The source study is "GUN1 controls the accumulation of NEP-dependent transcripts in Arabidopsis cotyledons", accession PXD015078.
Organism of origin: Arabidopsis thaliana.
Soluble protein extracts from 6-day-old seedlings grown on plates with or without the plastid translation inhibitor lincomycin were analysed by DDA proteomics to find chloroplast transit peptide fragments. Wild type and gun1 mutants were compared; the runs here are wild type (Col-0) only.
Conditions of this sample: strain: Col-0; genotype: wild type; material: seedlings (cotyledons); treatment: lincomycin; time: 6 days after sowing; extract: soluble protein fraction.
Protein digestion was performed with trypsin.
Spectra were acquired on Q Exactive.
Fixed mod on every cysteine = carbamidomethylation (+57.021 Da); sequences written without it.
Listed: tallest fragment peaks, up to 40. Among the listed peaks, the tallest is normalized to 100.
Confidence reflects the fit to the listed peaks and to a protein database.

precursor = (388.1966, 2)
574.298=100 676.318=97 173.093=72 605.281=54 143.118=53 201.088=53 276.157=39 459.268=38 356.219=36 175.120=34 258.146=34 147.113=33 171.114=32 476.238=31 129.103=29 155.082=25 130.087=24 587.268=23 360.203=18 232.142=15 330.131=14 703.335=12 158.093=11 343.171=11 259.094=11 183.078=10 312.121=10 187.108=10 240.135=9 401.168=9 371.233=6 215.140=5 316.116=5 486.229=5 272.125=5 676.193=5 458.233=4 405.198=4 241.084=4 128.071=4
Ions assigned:
129.103,y1-H2O
130.087,y1-NH3
143.118,a2
147.113,y1
171.114,b2
173.093,AE-CO internal
183.078,AE-H2O internal
201.088,AE internal
241.084,EE-H2O internal
258.146,y2-H2O
259.094,EE internal
272.125,AEA internal
276.157,y2
312.121,EAE-H2O internal
330.131,EAE internal
401.168,AEAE internal
405.198,y3
476.238,y4
587.268,y5-H2O
605.281,y5
676.318,y6
Peptide candidates: {"VAEAEEK": "99%"}
Modified residues: none | Molecular formula: C32H54N8O14 | Calculated monoisotopic mass: 774.3759 Da | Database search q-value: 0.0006 | Stretches of unproven order: none